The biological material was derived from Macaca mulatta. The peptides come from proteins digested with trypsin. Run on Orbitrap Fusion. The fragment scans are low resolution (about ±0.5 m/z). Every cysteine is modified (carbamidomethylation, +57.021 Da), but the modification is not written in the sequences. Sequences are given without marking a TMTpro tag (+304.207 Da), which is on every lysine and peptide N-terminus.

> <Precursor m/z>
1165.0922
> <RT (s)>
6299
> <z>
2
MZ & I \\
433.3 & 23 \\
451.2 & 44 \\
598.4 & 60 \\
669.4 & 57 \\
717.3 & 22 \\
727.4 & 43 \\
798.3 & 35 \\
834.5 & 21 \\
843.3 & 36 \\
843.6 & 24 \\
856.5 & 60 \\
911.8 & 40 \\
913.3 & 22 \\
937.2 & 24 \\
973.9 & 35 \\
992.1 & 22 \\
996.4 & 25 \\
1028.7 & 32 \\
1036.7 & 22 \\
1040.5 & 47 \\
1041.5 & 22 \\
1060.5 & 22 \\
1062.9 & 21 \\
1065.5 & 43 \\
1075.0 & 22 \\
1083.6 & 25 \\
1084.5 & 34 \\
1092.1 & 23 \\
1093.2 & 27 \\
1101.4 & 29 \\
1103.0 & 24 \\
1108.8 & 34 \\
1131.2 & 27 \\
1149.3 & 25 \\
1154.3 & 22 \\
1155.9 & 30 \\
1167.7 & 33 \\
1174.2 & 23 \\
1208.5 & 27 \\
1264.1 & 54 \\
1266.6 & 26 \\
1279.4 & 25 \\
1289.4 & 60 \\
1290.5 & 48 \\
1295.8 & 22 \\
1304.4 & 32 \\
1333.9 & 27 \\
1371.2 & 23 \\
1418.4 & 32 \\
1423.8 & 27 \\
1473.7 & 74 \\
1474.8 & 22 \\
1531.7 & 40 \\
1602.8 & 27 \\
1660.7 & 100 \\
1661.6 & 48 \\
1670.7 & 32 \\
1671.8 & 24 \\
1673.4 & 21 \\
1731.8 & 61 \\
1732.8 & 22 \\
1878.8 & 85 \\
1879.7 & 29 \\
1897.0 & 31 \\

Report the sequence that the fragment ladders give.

The neutral mass calculated from the precursor m/z 1165.0922 and charge 2+ is 2328.170 Da.

y series, reading in from the C-terminus, initial value water plus a proton (19.018):
y1 451.2: +432.2 = K(+304.21)
y2 598.4: +147.2 = F
y3 669.4: +71.0 = A
y4 798.3: +128.9 = E
y5 911.8: +113.5 = L/I
y6 1040.5: +128.7 = E
y(n) 1473.7: +433.2 = unidentified residues
y(n) 1602.8: +129.1 = E
y(n) 1897.0: +294.2 = a gap that could be F + F, or F + M(+15.99), or M + Y, or M(+15.99) + M(+15.99)
How far from the last y ion to MH+? 432.2 = Q with the terminal +304.21

b-ion ladder, read starting at the N-terminus, from a single proton (1.007):
b1 433.3: +432.3 = Q with the terminal +304.21
b3 727.4: +294.1 = a gap that could be F + F, or F + M(+15.99), or M + Y, or M(+15.99) + M(+15.99)
b4 856.5: +129.1 = E
b5 913.3: +56.8 = G
b6 1060.5: +147.2 = F
b8 1289.4: +228.9 = a gap that could be D + N, or Q + T
b9 1418.4: +129.0 = E
b10 1531.7: +113.3 = L/I
b11 1660.7: +129.0 = E
b12 1731.8: +71.1 = A
b13 1878.8: +147.0 = F
Final b -> MH+ less water: 432.4 = K(+304.21)

These singly charged ions give only part of the sequence: Q[gap 294.1]EGF[gap 228.9]ELEAFK. L = Leu or Ile.

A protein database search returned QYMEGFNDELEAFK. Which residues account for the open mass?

Gap 294.1 -> YM (294.104)
Gap 228.9 -> ND (229.070)
Peptide mass: 2328.159 Da (calculated).

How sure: 0.99
Annotated peaks: 433.3 = b1, 451.2 = y1, 598.4 = y2, 669.4 = y3, 727.4 = b3, 798.3 = y4, 856.5 = b4, 911.8 = y5, 913.3 = b5, 1040.5 = y6, 1041.5 = y6 iso1, 1060.5 = b6, 1289.4 = b8, 1290.5 = b8 iso1, 1418.4 = b9, 1473.7 = y10, 1474.8 = y10 iso1, 1531.7 = b10, 1602.8 = y11, 1660.7 = b11, 1661.6 = b11 iso1, 1731.8 = b12, 1732.8 = b12 iso1, 1878.8 = b13, 1879.7 = b13 iso1, 1897.0 = y13